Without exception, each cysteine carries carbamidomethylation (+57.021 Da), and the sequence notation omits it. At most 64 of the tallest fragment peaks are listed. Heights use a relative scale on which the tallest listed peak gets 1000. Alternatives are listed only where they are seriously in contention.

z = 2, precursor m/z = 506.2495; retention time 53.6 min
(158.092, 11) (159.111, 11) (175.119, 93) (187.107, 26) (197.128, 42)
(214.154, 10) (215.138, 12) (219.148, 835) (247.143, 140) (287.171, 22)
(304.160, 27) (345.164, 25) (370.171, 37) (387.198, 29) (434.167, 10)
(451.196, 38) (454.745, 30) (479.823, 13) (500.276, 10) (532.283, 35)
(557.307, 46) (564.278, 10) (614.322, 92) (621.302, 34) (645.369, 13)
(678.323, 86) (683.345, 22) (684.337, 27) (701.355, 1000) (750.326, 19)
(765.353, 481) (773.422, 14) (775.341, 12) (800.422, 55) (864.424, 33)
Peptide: FVSGGIM(ox)ER - 0.99
Chemical formula: C43H70N12O14S; Error: -1.1 ppm; Bonds covered: 8 of 8; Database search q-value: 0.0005
Annotated peaks:
m/z 158.092: y1-NH3
m/z 159.111: int(VS-CO)
m/z 175.119: y1
m/z 187.107: int(VS)
m/z 219.148: a2
m/z 247.143: b2
m/z 304.160: y2
m/z 387.198: y3-CH4SO
m/z 434.167: y3-NH3
m/z 451.196: y3
m/z 557.307: y5-CH4SO
m/z 564.278: y4
m/z 614.322: y6-CH4SO
m/z 621.302: y5
m/z 678.323: y6
m/z 701.355: y7-CH4SO
m/z 765.353: y7
m/z 800.422: y8-CH4SO
m/z 864.424: y8

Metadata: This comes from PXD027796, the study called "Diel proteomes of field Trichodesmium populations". Sample details: organism: Trichodesmium; material: colonies of mixed morphology; setting: open ocean surface, subtropical Atlantic; extract: SDS protein extract, tryptic digest. The proteins underwent trypsin digestion. Data acquired on Q Exactive HF.